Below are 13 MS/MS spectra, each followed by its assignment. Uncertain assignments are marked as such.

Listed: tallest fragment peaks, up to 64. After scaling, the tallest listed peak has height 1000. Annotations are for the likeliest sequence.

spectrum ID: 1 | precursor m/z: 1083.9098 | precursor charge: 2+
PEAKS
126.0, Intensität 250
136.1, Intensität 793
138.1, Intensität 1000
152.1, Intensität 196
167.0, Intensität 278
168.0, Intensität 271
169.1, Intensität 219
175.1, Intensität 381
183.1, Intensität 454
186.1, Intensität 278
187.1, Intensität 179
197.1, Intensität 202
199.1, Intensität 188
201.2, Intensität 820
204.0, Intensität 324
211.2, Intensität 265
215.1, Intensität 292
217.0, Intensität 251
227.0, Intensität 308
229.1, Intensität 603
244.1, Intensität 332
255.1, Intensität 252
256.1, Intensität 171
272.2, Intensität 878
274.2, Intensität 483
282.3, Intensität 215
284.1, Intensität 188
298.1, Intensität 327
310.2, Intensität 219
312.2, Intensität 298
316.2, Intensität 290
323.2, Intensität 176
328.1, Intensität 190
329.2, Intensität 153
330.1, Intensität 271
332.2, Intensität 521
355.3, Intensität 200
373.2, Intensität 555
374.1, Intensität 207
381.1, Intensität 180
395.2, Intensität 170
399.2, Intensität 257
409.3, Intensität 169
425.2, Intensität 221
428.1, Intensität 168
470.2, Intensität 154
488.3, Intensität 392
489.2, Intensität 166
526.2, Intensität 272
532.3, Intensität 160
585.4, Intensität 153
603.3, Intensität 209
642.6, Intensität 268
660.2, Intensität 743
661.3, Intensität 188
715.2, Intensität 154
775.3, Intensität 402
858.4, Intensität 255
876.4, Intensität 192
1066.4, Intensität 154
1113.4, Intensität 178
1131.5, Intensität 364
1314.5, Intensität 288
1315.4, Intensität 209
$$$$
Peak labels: 175.1 y1, 201.2 a2, 211.2 b2-H2O, 229.1 b2, 255.1 y2-NH3, 272.2 y2, 310.2 b3-H2O, 328.1 b3, 373.2 y3, 425.2 b4-H2O, 470.2 y4-H2O, 488.3 y4, 489.2 y4 M+1, 526.2 b5-H2O, 603.3 y5, 660.2 y6, 661.3 y6 M+1, 775.3 y7, 858.4 y8-H2O, 876.4 y8, 1131.5 y11-H3PO4
Candidate: EVVDTLS(ph)NGS(ph)ETDGDDTPR (0.40); or EVVDT(ph)LSNGS(ph)ETDGDDTPR (0.35); or EVVDT(ph)LS(ph)NGSETDGDDTPR (0.10); or EVVDTLS(ph)NGSET(ph)DGDDTPR (0.05)

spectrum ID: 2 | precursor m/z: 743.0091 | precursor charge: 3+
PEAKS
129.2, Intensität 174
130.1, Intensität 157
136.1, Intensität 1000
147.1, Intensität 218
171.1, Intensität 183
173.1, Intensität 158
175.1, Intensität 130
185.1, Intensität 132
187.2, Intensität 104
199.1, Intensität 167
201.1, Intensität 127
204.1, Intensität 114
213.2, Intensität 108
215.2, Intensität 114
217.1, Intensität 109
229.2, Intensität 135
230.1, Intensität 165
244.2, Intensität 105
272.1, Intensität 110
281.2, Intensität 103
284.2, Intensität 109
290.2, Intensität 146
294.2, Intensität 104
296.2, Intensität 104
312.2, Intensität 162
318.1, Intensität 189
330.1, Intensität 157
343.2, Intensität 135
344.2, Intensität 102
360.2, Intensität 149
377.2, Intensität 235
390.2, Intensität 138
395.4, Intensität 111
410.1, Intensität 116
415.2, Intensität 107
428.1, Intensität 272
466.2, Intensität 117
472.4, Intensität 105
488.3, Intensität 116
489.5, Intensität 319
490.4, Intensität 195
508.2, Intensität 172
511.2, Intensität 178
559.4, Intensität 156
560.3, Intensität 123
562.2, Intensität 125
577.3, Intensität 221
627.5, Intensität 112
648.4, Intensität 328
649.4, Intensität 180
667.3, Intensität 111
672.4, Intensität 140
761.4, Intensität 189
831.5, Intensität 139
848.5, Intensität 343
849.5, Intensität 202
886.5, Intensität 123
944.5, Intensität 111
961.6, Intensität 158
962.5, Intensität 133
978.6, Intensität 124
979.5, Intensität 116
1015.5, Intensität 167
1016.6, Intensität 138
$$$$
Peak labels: no assignments
Candidate: no peptide assigned

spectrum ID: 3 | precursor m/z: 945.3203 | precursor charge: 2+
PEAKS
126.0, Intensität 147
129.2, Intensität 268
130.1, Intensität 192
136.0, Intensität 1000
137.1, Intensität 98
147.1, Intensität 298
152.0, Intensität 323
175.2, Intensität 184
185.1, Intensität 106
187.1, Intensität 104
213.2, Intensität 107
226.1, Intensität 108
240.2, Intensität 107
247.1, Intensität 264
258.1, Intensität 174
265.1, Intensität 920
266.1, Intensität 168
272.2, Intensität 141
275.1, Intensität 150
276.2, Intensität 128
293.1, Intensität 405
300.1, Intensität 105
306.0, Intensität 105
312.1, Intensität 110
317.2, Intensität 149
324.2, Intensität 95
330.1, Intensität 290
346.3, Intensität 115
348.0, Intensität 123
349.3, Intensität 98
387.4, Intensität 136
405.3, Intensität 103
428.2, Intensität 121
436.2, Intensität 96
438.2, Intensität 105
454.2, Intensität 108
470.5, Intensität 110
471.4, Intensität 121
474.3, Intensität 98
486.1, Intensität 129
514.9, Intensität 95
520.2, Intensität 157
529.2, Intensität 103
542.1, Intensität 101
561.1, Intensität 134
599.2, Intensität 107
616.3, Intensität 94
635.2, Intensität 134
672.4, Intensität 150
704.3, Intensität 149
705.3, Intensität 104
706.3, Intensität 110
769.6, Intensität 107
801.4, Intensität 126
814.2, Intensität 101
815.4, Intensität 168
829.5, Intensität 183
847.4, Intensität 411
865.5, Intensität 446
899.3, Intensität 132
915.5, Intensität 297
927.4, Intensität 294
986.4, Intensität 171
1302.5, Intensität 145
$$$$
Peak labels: 129.2 y1-H2O, 136.0 Y immonium, 147.1 y1, 258.1 y2-H2O, 265.1 a2, 275.1 b2-H2O, 293.1 b2, 405.3 y3, 520.2 y4, 635.2 y5, 704.3 y6-H3PO4
Candidate: EYVS(ph)NDATQS(ph)DDEEK (0.45); or EYVSNDAT(ph)QS(ph)DDEEK (0.35); or EYVS(ph)NDAT(ph)QSDDEEK (0.15)

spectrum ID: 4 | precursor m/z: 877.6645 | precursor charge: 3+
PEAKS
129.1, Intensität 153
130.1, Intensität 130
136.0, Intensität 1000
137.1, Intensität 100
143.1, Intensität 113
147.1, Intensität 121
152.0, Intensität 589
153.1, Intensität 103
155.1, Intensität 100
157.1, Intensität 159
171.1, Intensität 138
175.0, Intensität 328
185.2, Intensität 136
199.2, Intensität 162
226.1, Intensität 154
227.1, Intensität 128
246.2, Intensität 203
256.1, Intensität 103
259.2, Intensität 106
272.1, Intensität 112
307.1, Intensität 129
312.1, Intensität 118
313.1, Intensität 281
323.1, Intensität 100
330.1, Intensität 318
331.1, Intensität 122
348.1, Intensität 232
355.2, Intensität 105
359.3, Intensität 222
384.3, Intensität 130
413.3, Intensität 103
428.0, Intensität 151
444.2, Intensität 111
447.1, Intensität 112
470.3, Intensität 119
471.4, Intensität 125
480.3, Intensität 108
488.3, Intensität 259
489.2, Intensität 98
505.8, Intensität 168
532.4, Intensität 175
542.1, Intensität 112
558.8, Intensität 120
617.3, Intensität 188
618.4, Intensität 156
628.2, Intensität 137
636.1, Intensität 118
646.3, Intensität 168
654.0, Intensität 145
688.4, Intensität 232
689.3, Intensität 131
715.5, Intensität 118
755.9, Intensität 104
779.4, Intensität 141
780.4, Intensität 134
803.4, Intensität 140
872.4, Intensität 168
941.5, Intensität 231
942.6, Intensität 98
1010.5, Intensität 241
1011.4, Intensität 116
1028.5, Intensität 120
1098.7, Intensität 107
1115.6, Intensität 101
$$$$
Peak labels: no assignments
Candidate: not identified

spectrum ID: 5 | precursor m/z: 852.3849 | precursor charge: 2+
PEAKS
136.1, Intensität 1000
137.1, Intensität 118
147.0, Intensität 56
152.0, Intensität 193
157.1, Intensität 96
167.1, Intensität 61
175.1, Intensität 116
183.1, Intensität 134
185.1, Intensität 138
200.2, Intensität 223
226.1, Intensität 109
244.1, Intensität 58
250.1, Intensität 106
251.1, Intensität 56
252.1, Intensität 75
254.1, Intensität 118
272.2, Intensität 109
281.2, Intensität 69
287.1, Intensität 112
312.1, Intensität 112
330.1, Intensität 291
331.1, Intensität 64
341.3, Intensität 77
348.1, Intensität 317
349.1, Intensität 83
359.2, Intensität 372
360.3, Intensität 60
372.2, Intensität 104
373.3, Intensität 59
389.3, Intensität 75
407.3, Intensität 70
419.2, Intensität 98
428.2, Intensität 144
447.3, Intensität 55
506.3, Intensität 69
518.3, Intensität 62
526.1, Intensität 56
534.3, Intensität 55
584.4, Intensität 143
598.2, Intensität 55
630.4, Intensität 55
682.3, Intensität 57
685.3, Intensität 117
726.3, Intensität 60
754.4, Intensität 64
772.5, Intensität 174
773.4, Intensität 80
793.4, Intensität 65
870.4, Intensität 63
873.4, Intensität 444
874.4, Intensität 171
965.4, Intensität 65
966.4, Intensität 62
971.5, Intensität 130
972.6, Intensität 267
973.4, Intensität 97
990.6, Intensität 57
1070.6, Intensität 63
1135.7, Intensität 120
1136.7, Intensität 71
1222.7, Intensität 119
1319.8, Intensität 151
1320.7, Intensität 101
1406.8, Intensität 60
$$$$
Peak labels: 136.1 Y immonium, 157.1 y1-H2O, 175.1 y1, 183.1 b2-NH3, 200.2 b2, 244.1 y2-H2O, 287.1 b3, 341.3 y3-H2O, 359.2 y3, 360.3 y3 M+1, 428.2 y4-H3PO4, 526.1 y4, 584.4 y6-H3PO4, 682.3 y6, 685.3 y7-H3PO4, 772.5 y8-H3PO4, 773.4 y8-H3PO4 M+1, 870.4 y8, 873.4 y9-H3PO4, 874.4 y9-H3PO4 M+1, 971.5 y9, 972.6 y10-H3PO4, 973.4 y10-H3PO4 M+1, 1070.6 y10, 1135.7 y11-H3PO4, 1136.7 y11-H3PO4 M+1, 1222.7 y12-H3PO4, 1319.8 y13-H3PO4, 1406.8 y14-H3PO4
Candidate: AQSPSYVTSTGVS(ph)PSR (0.95)

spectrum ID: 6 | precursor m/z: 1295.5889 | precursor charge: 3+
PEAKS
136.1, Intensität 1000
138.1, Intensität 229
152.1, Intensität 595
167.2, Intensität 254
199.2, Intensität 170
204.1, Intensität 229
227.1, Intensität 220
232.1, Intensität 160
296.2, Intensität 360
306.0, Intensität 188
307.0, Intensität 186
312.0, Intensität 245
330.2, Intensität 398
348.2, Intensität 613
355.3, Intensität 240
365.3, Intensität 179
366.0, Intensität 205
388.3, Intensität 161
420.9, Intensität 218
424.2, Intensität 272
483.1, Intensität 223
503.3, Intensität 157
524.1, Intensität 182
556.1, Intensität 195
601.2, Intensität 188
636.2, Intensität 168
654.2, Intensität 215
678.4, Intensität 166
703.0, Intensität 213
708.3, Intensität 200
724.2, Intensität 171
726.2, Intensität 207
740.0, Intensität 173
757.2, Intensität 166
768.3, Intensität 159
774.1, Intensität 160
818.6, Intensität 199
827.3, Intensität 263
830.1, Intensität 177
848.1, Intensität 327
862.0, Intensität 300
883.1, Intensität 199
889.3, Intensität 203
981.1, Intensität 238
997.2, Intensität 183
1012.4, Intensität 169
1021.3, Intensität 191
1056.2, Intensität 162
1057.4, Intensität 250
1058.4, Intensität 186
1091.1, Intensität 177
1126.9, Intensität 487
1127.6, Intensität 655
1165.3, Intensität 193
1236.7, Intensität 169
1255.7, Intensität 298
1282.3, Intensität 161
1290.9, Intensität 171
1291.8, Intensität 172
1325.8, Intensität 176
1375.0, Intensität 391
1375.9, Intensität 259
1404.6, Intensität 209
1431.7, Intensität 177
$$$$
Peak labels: no assignments
Candidate: no peptide assigned

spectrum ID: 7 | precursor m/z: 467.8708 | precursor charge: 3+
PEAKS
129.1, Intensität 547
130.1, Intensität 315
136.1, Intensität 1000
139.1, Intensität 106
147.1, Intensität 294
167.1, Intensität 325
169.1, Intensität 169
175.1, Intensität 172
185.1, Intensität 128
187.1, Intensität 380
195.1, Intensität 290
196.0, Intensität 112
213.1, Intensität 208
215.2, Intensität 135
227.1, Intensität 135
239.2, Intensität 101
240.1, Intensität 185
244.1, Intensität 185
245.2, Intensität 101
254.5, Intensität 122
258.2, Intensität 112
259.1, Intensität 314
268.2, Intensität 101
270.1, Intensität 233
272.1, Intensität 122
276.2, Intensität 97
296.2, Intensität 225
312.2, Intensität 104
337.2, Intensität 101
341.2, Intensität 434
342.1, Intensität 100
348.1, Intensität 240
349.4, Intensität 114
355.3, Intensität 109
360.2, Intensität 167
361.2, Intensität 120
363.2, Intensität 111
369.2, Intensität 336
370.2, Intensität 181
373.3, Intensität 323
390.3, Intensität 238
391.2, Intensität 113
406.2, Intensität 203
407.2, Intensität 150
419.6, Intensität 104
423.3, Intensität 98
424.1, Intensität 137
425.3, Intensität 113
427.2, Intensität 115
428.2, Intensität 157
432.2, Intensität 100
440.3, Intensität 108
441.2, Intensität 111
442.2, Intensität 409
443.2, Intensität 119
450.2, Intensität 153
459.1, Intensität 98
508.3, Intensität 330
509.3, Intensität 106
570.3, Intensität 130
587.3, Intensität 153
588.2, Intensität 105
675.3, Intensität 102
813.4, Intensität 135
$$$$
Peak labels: 129.1 y1-H2O, 147.1 y1, 187.1 y3++, 258.2 y2-H2O, 259.1 b2-H2O or y2-NH3, 276.2 y2, 360.2 b3-H2O, 373.3 y3, 442.2 y4-H3PO4, 443.2 y4-H3PO4 M+1, 813.4 y7-H3PO4
Candidate: EM(ox)TLDQKS(ph)PEK (0.85); or EM(ox)T(ph)LDQKSPEK (0.15)

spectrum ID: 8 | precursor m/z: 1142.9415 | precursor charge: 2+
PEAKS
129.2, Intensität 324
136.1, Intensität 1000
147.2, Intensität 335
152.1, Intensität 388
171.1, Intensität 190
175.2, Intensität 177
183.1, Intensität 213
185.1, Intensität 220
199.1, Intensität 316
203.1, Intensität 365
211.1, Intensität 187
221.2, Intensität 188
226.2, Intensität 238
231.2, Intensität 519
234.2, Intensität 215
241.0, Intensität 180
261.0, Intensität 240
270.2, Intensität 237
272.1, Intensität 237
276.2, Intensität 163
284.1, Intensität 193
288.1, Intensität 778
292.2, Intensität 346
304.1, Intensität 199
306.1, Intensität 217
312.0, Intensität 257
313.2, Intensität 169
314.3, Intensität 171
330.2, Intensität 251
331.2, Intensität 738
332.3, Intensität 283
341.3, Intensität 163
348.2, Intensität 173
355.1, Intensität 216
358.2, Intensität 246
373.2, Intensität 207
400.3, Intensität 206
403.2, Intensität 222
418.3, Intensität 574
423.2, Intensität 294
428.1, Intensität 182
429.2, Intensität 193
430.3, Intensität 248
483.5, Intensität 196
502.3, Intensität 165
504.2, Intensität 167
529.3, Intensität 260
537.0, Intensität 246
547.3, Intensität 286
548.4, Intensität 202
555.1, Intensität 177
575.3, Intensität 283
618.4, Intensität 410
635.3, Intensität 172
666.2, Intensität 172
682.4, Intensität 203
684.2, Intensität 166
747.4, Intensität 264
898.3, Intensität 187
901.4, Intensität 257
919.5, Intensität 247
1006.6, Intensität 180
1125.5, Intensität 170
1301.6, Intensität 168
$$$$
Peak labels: 129.2 y1-H2O, 136.1 Y immonium, 147.2 y1, 203.1 a2, 231.2 b2, 234.2 y2, 270.2 b3-H2O, 288.1 b3, 314.3 y3-NH3, 331.2 y3, 400.3 y4-H2O, 418.3 y4, 423.2 a4, 504.2 b5-H2O, 529.3 y5-H2O, 547.3 y5, 575.3 b6-H2O, 618.4 y6, 747.4 y7, 901.4 y9-H2O, 919.5 y9
Candidate: TEGYAAFQEDSS(ph)GDEAESPSK (0.55); or TEGYAAFQEDS(ph)SGDEAESPSK (0.45)

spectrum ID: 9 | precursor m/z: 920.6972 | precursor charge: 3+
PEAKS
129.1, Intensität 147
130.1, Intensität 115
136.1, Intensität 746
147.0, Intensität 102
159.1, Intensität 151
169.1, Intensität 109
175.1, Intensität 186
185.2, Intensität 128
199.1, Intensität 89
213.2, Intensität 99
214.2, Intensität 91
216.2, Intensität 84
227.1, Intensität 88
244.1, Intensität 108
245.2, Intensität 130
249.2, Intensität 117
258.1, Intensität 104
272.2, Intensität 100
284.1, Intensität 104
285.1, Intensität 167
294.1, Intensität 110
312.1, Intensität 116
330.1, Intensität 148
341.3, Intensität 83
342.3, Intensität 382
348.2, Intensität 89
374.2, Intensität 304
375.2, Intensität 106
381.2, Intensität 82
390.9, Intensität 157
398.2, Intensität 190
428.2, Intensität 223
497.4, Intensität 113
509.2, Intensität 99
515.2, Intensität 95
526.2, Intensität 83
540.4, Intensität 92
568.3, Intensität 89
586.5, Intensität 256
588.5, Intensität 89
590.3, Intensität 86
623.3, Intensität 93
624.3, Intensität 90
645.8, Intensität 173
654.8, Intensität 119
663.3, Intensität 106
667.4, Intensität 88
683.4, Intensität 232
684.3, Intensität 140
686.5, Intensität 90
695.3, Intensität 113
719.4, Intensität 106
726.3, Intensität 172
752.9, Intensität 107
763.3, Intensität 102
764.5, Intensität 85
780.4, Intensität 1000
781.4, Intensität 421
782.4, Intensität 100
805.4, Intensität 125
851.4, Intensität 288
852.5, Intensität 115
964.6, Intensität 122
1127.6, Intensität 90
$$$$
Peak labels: 136.1 Y immonium, 159.1 W immonium, 175.1 y1, 245.2 y4++, 342.3 y6++, 374.2 y3, 390.9 y7++, 398.2 b7-H3PO4++, 568.3 y5-H2O, 586.5 y5, 683.4 y6, 695.3 b11++, 726.3 b6, 752.9 b12++, 780.4 y7, 781.4 y7 M+1, 851.4 y8, 852.5 y8 M+1, 964.6 y9, 1127.6 y10
Candidate: WESHGES(ph)SS(ph)ELDEYLAPPPDAQR (0.35); or WESHGES(ph)S(ph)SELDEYLAPPPDAQR (0.35); or WESHGESS(ph)S(ph)ELDEYLAPPPDAQR (0.15); or other (0.15)

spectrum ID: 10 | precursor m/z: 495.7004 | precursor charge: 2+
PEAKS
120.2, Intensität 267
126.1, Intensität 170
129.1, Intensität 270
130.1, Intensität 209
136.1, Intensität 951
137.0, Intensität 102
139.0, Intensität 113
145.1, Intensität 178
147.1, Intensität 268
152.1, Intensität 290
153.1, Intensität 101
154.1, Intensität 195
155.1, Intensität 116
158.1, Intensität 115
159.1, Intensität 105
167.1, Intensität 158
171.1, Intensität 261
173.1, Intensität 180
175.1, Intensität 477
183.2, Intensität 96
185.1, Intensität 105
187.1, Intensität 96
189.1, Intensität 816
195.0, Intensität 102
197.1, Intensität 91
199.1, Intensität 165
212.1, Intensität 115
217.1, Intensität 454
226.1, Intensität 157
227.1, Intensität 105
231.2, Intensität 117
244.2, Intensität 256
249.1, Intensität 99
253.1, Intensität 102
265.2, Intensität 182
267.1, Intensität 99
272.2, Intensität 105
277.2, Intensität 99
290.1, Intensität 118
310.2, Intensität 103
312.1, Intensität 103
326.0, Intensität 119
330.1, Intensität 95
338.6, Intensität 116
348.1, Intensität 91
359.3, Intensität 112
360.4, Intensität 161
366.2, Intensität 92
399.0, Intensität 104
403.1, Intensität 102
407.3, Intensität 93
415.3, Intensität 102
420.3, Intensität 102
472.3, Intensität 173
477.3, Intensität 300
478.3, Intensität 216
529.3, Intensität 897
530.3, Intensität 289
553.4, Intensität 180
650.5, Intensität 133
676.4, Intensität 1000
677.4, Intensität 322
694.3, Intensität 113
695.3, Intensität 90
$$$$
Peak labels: 120.2 F immonium, 175.1 y1, 189.1 a2, 199.1 b2-H2O, 217.1 b2, 290.1 y2, 403.1 y3 or b4-H2O, 472.3 y4-H3PO4, 529.3 y5-H3PO4, 530.3 y5-H3PO4 M+1, 676.4 y6-H3PO4, 677.4 y6-H3PO4 M+1
Candidate: SEFGS(ph)LDR (0.99)

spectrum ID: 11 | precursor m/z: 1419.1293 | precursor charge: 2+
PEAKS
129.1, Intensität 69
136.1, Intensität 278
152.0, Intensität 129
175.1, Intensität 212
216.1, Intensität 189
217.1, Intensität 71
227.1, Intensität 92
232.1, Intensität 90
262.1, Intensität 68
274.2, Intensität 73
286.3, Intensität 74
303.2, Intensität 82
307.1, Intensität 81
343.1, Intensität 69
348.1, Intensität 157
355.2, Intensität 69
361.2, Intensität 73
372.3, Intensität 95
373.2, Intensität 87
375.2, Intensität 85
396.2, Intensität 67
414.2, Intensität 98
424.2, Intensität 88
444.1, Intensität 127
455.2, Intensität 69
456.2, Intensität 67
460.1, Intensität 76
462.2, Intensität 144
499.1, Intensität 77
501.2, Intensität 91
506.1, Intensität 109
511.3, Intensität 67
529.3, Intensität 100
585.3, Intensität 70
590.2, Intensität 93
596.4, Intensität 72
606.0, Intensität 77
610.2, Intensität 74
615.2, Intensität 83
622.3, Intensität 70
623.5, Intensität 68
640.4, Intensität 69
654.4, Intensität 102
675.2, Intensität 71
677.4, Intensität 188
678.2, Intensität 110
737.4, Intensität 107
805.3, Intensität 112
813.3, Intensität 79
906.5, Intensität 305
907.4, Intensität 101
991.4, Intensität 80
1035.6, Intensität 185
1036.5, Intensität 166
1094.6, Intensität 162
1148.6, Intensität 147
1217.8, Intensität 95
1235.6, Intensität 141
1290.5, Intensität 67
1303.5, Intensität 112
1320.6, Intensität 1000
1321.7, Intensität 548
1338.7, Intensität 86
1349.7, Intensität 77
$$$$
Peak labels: no assignments
Candidate: unknown

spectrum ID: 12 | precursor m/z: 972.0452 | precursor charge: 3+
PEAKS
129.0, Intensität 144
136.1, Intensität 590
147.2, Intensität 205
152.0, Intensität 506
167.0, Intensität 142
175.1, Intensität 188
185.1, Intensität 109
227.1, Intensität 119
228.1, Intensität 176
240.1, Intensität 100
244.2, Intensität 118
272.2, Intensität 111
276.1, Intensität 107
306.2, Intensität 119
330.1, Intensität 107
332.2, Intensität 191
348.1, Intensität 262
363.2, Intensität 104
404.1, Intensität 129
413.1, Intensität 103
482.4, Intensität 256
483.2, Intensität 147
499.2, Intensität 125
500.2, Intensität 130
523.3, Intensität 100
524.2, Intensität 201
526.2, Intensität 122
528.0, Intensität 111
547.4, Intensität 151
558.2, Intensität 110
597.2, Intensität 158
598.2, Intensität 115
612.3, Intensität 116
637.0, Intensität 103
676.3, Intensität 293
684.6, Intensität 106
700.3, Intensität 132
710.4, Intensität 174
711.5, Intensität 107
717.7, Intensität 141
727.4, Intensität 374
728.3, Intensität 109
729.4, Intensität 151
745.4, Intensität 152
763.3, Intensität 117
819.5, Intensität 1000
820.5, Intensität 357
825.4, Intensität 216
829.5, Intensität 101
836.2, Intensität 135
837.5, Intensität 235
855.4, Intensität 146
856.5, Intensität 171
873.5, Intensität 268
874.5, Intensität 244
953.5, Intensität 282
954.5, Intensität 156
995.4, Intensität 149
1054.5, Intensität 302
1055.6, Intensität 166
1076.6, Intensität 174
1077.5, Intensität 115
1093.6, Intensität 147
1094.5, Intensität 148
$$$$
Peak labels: no assignments
Candidate: none found

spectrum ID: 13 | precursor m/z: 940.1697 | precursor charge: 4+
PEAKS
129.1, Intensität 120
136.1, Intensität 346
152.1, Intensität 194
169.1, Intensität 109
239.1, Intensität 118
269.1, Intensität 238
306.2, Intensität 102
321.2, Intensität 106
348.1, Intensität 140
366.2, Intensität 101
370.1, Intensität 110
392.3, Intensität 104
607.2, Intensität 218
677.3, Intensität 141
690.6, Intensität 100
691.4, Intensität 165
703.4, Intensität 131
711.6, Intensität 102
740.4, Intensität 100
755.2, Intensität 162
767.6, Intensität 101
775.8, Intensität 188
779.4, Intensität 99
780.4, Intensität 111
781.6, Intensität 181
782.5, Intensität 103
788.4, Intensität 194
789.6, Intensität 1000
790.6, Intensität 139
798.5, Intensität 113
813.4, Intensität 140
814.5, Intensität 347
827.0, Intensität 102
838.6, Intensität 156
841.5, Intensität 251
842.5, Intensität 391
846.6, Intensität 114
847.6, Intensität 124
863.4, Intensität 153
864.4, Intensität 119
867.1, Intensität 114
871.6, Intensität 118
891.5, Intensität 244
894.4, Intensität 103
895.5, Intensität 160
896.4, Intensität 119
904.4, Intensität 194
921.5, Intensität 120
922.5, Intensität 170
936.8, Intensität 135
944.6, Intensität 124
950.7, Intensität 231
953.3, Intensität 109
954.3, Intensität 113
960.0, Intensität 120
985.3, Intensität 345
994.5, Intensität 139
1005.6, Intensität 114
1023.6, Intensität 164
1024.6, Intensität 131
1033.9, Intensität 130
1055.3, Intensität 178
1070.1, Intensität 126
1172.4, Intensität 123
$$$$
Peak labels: no assignments
Candidate: unknown

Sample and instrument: Origin (species): Mus musculus. Acquisition was done on Orbitrap Fusion Lumos. Expect fragment mass errors of up to 0.5 m/z.